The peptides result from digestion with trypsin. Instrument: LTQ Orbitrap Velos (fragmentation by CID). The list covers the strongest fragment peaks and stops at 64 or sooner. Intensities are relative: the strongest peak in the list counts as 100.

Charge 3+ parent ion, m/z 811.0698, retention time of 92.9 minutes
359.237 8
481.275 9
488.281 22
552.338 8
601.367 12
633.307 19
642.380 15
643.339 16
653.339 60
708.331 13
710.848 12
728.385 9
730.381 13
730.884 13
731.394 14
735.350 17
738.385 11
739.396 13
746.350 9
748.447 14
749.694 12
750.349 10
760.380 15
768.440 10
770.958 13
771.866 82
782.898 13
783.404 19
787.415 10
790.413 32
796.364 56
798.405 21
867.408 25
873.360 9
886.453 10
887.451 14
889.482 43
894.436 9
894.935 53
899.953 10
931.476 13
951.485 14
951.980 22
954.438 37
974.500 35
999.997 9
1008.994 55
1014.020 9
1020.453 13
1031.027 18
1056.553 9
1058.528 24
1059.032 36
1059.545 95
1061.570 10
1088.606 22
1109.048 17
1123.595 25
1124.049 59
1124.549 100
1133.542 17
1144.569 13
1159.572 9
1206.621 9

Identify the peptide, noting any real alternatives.
IAMVDLFVPKESFSAYDLEEK (0.99)

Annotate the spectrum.
y5 (633.31), y6 (796.36), y7 (867.41), y8 (954.44), y13(2+) (771.87), y15(2+) (894.94), y16(2+) (951.49), y17(2+) (1008.99), y18(2+) (1058.53), y19(2+) (1124.05), y19(3+) (749.69), y20(2+) (1159.57), b6 (643.34), b7 (790.41), b8 (889.48), b13(2+) (739.40), b14(2+) (782.90), b16(2+) (899.95), b18(2+) (1014.02), y17-H2O(2+) (1000.00), b13-H2O(2+) (730.38), b13-NH3(2+) (730.88), b14(2+) isotope (783.40), y16(2+) isotope (951.98), y18(2+) isotope (1059.03), y19(2+) isotope (1124.55)